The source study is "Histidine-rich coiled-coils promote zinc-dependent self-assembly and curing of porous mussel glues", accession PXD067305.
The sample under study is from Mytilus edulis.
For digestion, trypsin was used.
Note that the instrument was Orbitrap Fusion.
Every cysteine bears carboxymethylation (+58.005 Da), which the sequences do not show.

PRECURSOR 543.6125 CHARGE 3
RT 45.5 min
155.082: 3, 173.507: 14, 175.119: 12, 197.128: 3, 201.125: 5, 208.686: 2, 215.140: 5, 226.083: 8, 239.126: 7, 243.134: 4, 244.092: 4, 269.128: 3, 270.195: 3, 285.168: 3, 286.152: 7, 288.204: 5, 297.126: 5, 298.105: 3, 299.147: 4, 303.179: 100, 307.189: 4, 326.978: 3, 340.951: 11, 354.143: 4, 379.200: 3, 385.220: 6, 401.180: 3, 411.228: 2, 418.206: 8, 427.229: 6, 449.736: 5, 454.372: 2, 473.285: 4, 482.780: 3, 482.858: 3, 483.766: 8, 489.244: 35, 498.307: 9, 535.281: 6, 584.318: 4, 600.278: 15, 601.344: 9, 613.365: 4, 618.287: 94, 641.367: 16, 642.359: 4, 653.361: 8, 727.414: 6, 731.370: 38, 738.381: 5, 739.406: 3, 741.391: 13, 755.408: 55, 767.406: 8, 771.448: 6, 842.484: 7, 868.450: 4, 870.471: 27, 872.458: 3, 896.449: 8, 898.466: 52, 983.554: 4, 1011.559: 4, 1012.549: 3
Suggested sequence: IRDLE[Methyl]NE[Methyl]LEADQR
Reliability: 90%
Competing matches: none
Calculated mass: 1627.8166 Da
Precursor error: -0.5 ppm
Protein match: Paramyosin (MEDL_24660, A0A8S3RM96)
Location: 746-758
Measured neutral mass: 1627.816 Da
Stretches of unproven order: I1-R2
Ions assigned:
155.082: 3 <?>, 173.507: 14 <?>, 175.119: 12 <y1>, 197.128: 3 <?>, 201.125: 5 <?>, 208.686: 2 <?>, 215.140: 5 <internal-LE-28>, 226.083: 8 <?>, 239.126: 7 <?>, 243.134: 4 <internal-LE>, 244.092: 4 <internal-DQ>, 269.128: 3 <?>, 270.195: 3 <b2>, 285.168: 3 <y2-18>, 286.152: 7 <y2-17>, 288.204: 5 <?>, 297.126: 5 <?>, 298.105: 3 <?>, 299.147: 4 <?>, 303.179: 100 <y2>, 307.189: 4 <?>, 326.978: 3 <?>, 340.951: 11 <?>, 354.143: 4 <?>, 379.200: 3 <?>, 385.220: 6 <b3>, 401.180: 3 <y3-17>, 411.228: 2 <?>, 418.206: 8 <y3>, 427.229: 6 <?>, 449.736: 5 <b7^2>, 454.372: 2 <?>, 473.285: 4 <?>, 482.780: 3 <?>, 482.858: 3 <?>, 483.766: 8 <?>, 489.244: 35 <y4>, 498.307: 9 <b4>, 535.281: 6 <?>, 584.318: 4 <?>, 600.278: 15 <y5-18>, 601.344: 9 <?>, 613.365: 4 <a5>, 618.287: 94 <y5>, 641.367: 16 <b5>, 642.359: 4 <?>, 653.361: 8 <?>, 727.414: 6 <a6>, 731.370: 38 <y6>, 738.381: 5 <b6-17>, 739.406: 3 <?>, 741.391: 13 <?>, 755.408: 55 <b6>, 767.406: 8 <?>, 771.448: 6 <?>, 842.484: 7 <?>, 868.450: 4 <?>, 870.471: 27 <a7>, 872.458: 3 <?>, 896.449: 8 <?>, 898.466: 52 <b7>, 983.554: 4 <a8>, 1011.559: 4 <b8>, 1012.549: 3 <?>